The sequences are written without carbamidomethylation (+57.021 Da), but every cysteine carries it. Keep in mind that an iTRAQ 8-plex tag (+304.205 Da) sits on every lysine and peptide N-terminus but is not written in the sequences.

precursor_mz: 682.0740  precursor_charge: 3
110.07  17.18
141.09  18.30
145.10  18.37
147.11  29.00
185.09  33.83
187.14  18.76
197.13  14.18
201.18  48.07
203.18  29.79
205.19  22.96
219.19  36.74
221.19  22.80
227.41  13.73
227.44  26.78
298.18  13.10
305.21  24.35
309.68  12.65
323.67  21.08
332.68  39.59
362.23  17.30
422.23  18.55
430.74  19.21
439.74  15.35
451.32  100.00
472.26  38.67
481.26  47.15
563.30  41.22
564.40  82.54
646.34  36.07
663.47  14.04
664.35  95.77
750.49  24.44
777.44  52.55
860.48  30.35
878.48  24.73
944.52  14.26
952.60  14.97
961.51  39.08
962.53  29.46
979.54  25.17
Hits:
  GSNTLTTLTTSVLK | 0.99
PTMs: only the fixed ones
Elemental formula: C75[13C]14H158N22[15N]2O29
Calculated monoisotopic mass: 2043.2037 Da
Precursor mass error: -1.7 ppm
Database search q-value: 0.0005
What each peak is: {"y1": 451.32, "y2": 564.40, "y3": 663.47, "y4": 750.49, "y6": 952.60, "b1": 362.23, "b3": 563.30, "b4": 664.35, "b5": 777.44, "b6": 878.48, "b7": 979.54, "b4-H2O": 646.34, "b6-H2O": 860.48, "b7-H2O": 961.51, "b7-NH3": 962.53, "tag ion": 305.21}

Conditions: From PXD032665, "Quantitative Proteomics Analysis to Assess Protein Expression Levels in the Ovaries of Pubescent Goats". organism=Capra hircus. The sample: strain: Anhui white goat; material: ovary; itraq mix: prepubertal and pubertal ovaries. Protease for the digest: trypsin. Instrument: Q Exactive HF.